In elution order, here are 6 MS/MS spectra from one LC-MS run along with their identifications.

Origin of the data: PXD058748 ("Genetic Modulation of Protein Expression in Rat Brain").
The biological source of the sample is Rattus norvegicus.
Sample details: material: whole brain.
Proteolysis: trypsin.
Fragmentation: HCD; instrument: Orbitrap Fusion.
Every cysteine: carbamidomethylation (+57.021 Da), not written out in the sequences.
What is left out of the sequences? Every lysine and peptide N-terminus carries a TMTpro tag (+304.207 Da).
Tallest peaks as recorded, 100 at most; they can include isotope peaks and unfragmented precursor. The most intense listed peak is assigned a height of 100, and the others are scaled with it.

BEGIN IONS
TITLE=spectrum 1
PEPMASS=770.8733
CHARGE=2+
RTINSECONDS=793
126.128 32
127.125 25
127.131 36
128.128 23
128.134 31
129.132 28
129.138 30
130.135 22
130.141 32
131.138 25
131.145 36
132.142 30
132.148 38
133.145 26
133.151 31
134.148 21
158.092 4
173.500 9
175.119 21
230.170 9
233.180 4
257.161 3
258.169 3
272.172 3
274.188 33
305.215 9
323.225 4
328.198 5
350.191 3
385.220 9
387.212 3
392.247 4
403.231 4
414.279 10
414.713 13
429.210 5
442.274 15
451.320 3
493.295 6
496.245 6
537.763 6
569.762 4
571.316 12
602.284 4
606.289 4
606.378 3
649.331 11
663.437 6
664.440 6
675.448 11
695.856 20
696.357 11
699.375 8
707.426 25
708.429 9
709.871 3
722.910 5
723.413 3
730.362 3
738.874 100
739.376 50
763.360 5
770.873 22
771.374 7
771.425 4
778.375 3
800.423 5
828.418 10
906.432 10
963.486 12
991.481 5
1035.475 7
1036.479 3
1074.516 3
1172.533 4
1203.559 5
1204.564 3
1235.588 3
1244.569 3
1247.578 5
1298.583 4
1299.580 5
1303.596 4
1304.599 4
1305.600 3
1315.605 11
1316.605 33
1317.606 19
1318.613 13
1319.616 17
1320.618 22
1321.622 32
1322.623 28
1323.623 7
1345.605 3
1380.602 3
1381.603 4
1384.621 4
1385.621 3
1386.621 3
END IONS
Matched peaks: 175.119 (y1 +R) | 274.188 (y2 +V) | 403.231 (y3 +E) | 442.274 (b1 +H) | 571.316 (b2 +E) | 699.375 (b3 +Q) | 828.418 (b4 +E) | 414.713 (b4 2+) | 991.481 (b5 +Y) | 496.245 (b5 2+) | 569.762 (b6 2+ +M(+15.99)) | 158.092 (y1-NH3) | 257.161 (y2-NH3) | 385.220 (y3-H2O) | 649.331 (y5-CH4SO) | 778.375 (y6-CH4SO) | 906.432 (y7-CH4SO) | 1035.475 (y8-CH4SO) | 1074.516 (b6-CH4SO) | 1203.559 (b7-CH4SO) | 414.279 (a1) | 800.423 (a4) | 963.486 (a5) | 738.874 (precursor-CH4SO 2+) | 770.873 (precursor 2+) | 305.215 (cleaved tag) | 126.128 (reporter ion) | 127.125 (reporter ion) | 127.131 (reporter ion) | 128.128 (reporter ion) | 128.134 (reporter ion) | 129.132 (reporter ion) | 129.138 (reporter ion) | 130.135 (reporter ion) | 130.141 (reporter ion) | 131.138 (reporter ion) | 131.145 (reporter ion) | 132.142 (reporter ion) | 132.148 (reporter ion) | 133.145 (reporter ion) | 133.151 (reporter ion) | 134.148 (reporter ion) | 739.376 (precursor-CH4SO 2+ 13C) | 771.374 (precursor 2+ 13C) | 1036.479 (y8-CH4SO 13C) | 1204.564 (b7-CH4SO 13C)
Matches:
- HEQEYM(+15.99)EVR: confident, 99%
Formula: C59[13C]7H102N16[15N]2O22S
Precursor mass error: +0.5 ppm
Matched intensity: 67%
Precursor neutral mass: 1539.732 Da

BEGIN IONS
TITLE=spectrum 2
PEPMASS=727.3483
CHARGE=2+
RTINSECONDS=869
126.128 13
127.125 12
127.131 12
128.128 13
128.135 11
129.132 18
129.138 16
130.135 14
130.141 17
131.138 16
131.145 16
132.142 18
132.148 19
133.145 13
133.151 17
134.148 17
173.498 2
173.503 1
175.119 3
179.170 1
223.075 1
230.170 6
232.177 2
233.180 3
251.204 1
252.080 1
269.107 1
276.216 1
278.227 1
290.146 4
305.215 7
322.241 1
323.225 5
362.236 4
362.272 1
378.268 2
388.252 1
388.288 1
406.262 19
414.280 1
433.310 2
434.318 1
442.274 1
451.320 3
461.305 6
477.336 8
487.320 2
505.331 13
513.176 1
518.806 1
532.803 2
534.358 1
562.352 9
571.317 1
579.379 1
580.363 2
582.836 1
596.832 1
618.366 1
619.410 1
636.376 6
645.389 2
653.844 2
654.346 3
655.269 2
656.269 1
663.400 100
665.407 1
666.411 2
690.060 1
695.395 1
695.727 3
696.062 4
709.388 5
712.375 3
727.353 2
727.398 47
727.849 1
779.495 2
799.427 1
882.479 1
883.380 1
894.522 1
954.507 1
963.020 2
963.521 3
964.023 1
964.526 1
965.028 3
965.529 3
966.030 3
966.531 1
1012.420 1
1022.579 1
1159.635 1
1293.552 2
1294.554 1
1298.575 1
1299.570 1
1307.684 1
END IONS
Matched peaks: 175.119 (y1 +R) | 290.146 (y2 +D) | 655.269 (y5 +SYD) | 883.380 (y7 +ID) | 1012.420 (y8 +E) | 442.274 (b1 +H) | 571.317 (b2 +E) | 799.427 (b4 +ID) | 414.280 (a1) | 305.215 (cleaved tag) | 126.128 (reporter ion) | 127.125 (reporter ion) | 127.131 (reporter ion) | 128.128 (reporter ion) | 128.135 (reporter ion) | 129.132 (reporter ion) | 129.138 (reporter ion) | 130.135 (reporter ion) | 130.141 (reporter ion) | 131.138 (reporter ion) | 131.145 (reporter ion) | 132.142 (reporter ion) | 132.148 (reporter ion) | 133.145 (reporter ion) | 133.151 (reporter ion) | 134.148 (reporter ion) | 656.269 (y5 13C)
Matches:
- HEIDSYDDR: probable, 90%
Formula: C55[13C]7H93N15[15N]2O23
Precursor mass error: +1.0 ppm
Matched intensity: 45%
From protein: Spectrin alpha chain, erythrocytic 1 (Spta1, D4A678)
Residues: 415-423
Precursor neutral mass: 1452.682 Da

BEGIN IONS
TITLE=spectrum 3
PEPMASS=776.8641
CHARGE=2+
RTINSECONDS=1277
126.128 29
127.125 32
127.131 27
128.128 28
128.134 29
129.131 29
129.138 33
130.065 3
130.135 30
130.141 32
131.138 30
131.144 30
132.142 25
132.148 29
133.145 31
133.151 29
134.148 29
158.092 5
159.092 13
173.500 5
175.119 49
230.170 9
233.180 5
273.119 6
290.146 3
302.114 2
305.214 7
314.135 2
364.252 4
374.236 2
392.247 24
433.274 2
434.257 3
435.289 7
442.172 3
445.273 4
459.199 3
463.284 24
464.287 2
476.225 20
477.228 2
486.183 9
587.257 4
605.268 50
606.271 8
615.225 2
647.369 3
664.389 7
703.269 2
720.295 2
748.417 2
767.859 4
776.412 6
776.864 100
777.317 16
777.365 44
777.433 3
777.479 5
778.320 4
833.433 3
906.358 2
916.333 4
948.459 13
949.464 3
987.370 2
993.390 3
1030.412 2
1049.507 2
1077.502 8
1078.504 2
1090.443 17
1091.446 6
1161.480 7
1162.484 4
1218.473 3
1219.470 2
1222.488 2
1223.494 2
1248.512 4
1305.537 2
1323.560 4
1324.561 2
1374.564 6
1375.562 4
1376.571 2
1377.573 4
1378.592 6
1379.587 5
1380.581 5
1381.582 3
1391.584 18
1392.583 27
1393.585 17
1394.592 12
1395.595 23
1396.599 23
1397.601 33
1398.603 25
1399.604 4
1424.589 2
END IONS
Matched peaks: 175.119 (y1 +R) | 290.146 (y2 +D) | 476.225 (y3 +W) | 605.268 (y4 +E) | 720.295 (y5 +D) | 906.358 (y7 +EG) | 993.390 (y8 +S) | 1090.443 (y9 +P) | 1161.480 (y10 +A) | 392.247 (b1 +S) | 463.284 (b2 +A) | 647.369 (b4 +PS) | 833.433 (b6 +EG) | 948.459 (b7 +D) | 1077.502 (b8 +E) | 158.092 (y1-NH3) | 273.119 (y2-NH3) | 459.199 (y3-NH3) | 587.257 (y4-H2O) | 703.269 (y5-NH3) | 445.273 (b2-H2O) | 364.252 (a1) | 435.289 (a2) | 1049.507 (a8) | 767.859 (precursor-H2O 2+) | 776.864 (precursor 2+) | 302.114 (internal WD) | 314.135 (internal PSE) | 486.183 (internal PSEGD) | 615.225 (internal PSEGDE) | 159.092 (immonium W) | 305.214 (cleaved tag) | 126.128 (reporter ion) | 127.125 (reporter ion) | 127.131 (reporter ion) | 128.128 (reporter ion) | 128.134 (reporter ion) | 129.131 (reporter ion) | 129.138 (reporter ion) | 130.135 (reporter ion) | 130.141 (reporter ion) | 131.138 (reporter ion) | 131.144 (reporter ion) | 132.142 (reporter ion) | 132.148 (reporter ion) | 133.145 (reporter ion) | 133.151 (reporter ion) | 134.148 (reporter ion) | 464.287 (b2 13C) | 477.228 (y3 13C) | 606.271 (y4 13C) | 777.365 (precursor 2+ 13C) | 949.464 (b7 13C) | 1078.504 (b8 13C) | 1091.446 (y9 13C) | 1162.484 (y10 13C)
Matches:
- SAPSEGDEWDR: confident, 99%
Formula: C59[13C]7H98N16[15N]2O25
Precursor mass error: +0.7 ppm
Matched intensity: 74%
From protein: CCM2 scaffold protein (Ccm2, A0A8I5ZT10)
Residues: 458-468
Precursor neutral mass: 1551.714 Da

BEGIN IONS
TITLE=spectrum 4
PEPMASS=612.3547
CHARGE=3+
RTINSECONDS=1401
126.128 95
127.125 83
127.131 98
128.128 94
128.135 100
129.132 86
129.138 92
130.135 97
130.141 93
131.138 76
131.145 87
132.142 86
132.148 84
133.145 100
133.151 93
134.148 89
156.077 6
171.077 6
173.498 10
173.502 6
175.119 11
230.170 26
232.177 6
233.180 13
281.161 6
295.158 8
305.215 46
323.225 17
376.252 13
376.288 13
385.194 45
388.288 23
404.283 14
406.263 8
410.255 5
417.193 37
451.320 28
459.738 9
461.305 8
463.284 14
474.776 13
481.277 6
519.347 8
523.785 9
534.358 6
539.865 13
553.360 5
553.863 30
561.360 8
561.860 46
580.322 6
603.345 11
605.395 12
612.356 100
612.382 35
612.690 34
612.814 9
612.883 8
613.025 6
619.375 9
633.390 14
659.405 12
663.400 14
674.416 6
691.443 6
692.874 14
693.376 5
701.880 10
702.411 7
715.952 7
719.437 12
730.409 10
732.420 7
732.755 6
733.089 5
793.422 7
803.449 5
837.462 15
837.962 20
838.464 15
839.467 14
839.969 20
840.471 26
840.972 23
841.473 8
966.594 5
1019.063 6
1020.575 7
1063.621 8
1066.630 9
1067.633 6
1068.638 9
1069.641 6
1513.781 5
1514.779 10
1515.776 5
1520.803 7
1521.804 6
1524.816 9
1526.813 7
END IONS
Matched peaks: 451.320 (y1 +K) | 663.400 (y3 +PD) | 410.255 (y4 2+ +R) | 474.776 (y5 2+ +E) | 730.409 (y10 2+) | 376.252 (b1 +A) | 463.284 (b2 +S) | 659.405 (b4 +PV) | 692.874 (b10 2+) | 580.322 (y7-NH3 2+) | 612.356 (precursor 3+) | 305.215 (cleaved tag) | 126.128 (reporter ion) | 127.125 (reporter ion) | 127.131 (reporter ion) | 128.128 (reporter ion) | 128.135 (reporter ion) | 129.132 (reporter ion) | 129.138 (reporter ion) | 130.135 (reporter ion) | 130.141 (reporter ion) | 131.138 (reporter ion) | 131.145 (reporter ion) | 132.142 (reporter ion) | 132.148 (reporter ion) | 133.145 (reporter ion) | 133.151 (reporter ion) | 134.148 (reporter ion) | 612.690 (precursor 3+ 13C) | 613.025 (precursor 3+ 13C2) | 693.376 (b10 2+ 13C)
Matches:
- ASPVVEERPDK: confident, 99%
Formula: C68[13C]14H137N17[15N]4O25
Precursor mass error: -1.2 ppm
Matched intensity: 68%
From protein: LRR binding FLII interacting protein 1 (Lrrfip1, A0ABK0M8G1)
Residues: 256-266
Precursor neutral mass: 1834.042 Da

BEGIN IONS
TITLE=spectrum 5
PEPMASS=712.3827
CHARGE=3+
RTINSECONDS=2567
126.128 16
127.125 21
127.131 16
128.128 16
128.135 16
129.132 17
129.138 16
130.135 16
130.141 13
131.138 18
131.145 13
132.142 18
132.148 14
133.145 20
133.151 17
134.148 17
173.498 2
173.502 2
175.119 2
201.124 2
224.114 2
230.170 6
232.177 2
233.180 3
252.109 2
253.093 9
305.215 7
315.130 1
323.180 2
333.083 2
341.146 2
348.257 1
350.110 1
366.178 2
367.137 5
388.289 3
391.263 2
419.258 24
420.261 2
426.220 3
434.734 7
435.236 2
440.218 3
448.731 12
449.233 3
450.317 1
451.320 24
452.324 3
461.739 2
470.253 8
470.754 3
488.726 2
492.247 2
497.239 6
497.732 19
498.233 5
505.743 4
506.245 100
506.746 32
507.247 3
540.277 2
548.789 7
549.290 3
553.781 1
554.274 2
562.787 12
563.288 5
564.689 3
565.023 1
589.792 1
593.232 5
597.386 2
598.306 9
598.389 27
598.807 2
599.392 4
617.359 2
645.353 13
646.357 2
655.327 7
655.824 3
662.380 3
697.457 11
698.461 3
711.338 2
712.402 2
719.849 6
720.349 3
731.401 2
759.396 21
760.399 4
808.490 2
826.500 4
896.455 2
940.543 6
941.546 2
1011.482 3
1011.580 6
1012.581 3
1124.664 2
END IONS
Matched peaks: 451.320 (y1 +K) | 598.389 (y2 +F) | 697.457 (y3 +V) | 826.500 (y4 +E) | 940.543 (y5 +N) | 1011.580 (y6 +A) | 1124.664 (y7 +I) | 419.258 (b1 +N) | 645.353 (b3 +PE) | 759.396 (b4 +N) | 896.455 (b5 +H) | 448.731 (b5 2+) | 1011.482 (b6 +D) | 506.245 (b6 2+) | 562.787 (b7 2+ +I) | 598.306 (b8 2+ +A) | 655.327 (b9 2+ +N) | 719.849 (b10 2+ +E) | 808.490 (y4-H2O) | 440.218 (b5-NH3 2+) | 497.239 (b6-H2O 2+) | 497.732 (b6-NH3 2+) | 553.781 (b7-H2O 2+) | 554.274 (b7-NH3 2+) | 589.792 (b8-NH3 2+) | 391.263 (a1) | 617.359 (a3) | 731.401 (a4) | 224.114 (internal NH-CO) | 252.109 (internal NH) | 253.093 (internal HD) | 315.130 (internal ANE) | 341.146 (internal PEN) | 366.178 (internal HDI) | 367.137 (internal NHD) | 593.232 (internal PENHD) | 305.215 (cleaved tag) | 126.128 (reporter ion) | 127.125 (reporter ion) | 127.131 (reporter ion) | 128.128 (reporter ion) | 128.135 (reporter ion) | 129.132 (reporter ion) | 129.138 (reporter ion) | 130.135 (reporter ion) | 130.141 (reporter ion) | 131.138 (reporter ion) | 131.145 (reporter ion) | 132.142 (reporter ion) | 132.148 (reporter ion) | 133.145 (reporter ion) | 133.151 (reporter ion) | 134.148 (reporter ion) | 420.261 (b1 13C) | 449.233 (b5 2+ 13C) | 452.324 (y1 13C) | 498.233 (b6-NH3 2+ 13C) | 506.746 (b6 2+ 13C) | 507.247 (b6 2+ 13C2) | 563.288 (b7 2+ 13C) | 598.807 (b8 2+ 13C) | 599.392 (y2 13C) | 646.357 (b3 13C) | 655.824 (b9 2+ 13C) | 698.461 (y3 13C) | 720.349 (b10 2+ 13C) | 760.399 (b4 13C) | 941.546 (y5 13C) | 1012.581 (y6 13C)
Matches:
- NPENHDIANEVFK: confident, 99%
Formula: C82[13C]14H149N21[15N]4O29
Precursor mass error: -1.9 ppm
Matched intensity: 89%
From protein: Sacsin (Sacs, D4A1D3)
Residues: 4352-4364
Precursor neutral mass: 2134.126 Da

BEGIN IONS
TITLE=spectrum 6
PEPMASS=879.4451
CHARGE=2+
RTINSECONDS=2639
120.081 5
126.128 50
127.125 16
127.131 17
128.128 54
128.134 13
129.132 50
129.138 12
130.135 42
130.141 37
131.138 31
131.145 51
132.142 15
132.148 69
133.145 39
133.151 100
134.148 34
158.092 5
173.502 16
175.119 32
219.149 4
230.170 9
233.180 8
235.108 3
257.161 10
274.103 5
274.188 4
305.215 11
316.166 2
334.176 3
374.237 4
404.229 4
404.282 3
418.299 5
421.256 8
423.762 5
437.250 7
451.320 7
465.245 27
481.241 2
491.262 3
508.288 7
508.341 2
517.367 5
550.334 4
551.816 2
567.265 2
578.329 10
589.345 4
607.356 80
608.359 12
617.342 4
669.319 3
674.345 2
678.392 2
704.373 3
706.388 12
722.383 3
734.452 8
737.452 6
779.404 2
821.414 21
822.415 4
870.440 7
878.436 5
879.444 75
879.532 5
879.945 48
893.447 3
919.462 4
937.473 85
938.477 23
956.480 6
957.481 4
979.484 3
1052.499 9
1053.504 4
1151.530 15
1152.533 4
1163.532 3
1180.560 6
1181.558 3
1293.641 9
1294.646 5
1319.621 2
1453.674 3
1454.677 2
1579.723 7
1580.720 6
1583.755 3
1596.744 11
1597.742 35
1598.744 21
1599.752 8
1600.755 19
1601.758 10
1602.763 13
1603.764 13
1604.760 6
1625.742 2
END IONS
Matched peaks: 175.119 (y1 +R) | 274.188 (y2 +V) | 421.256 (y3 +F) | 508.288 (y4 +S) | 607.356 (y5 +V) | 722.383 (y6 +D) | 779.404 (y7 +G) | 937.473 (y9 +GT) | 1052.499 (y10 +D) | 1180.560 (y11 +Q) | 1293.641 (y12 +L) | 465.245 (b1 +C) | 578.329 (b2 +L) | 706.388 (b3 +Q) | 821.414 (b4 +D) | 979.484 (b6 +GT) | 1151.530 (b8 +GD) | 158.092 (y1-NH3) | 257.161 (y2-NH3) | 404.229 (y3-NH3) | 491.262 (y4-NH3) | 589.345 (y5-H2O) | 704.373 (y6-H2O) | 919.462 (y9-H2O) | 1163.532 (y11-NH3) | 1319.621 (b10-H2O) | 437.250 (a1) | 550.334 (a2) | 678.392 (a3) | 870.440 (precursor-H2O 2+) | 879.444 (precursor 2+) | 235.108 (internal SF) | 274.103 (internal DGT) | 316.166 (internal VSF-H2O) | 334.176 (internal VSF) | 120.081 (immonium F) | 305.215 (cleaved tag) | 126.128 (reporter ion) | 127.125 (reporter ion) | 127.131 (reporter ion) | 128.128 (reporter ion) | 128.134 (reporter ion) | 129.132 (reporter ion) | 129.138 (reporter ion) | 130.135 (reporter ion) | 130.141 (reporter ion) | 131.138 (reporter ion) | 131.145 (reporter ion) | 132.142 (reporter ion) | 132.148 (reporter ion) | 133.145 (reporter ion) | 133.151 (reporter ion) | 134.148 (reporter ion) | 608.359 (y5 13C) | 822.415 (b4 13C) | 879.945 (precursor 2+ 13C) | 938.477 (y9 13C) | 1053.504 (y10 13C) | 1152.533 (b8 13C) | 1181.558 (y11 13C) | 1294.646 (y12 13C)
Matches:
- CLQDGTGDVSFVR: confident, 99%
Formula: C68[13C]7H121N19[15N]2O25S
Precursor mass error: +1.0 ppm
Matched intensity: 81%
Precursor neutral mass: 1756.876 Da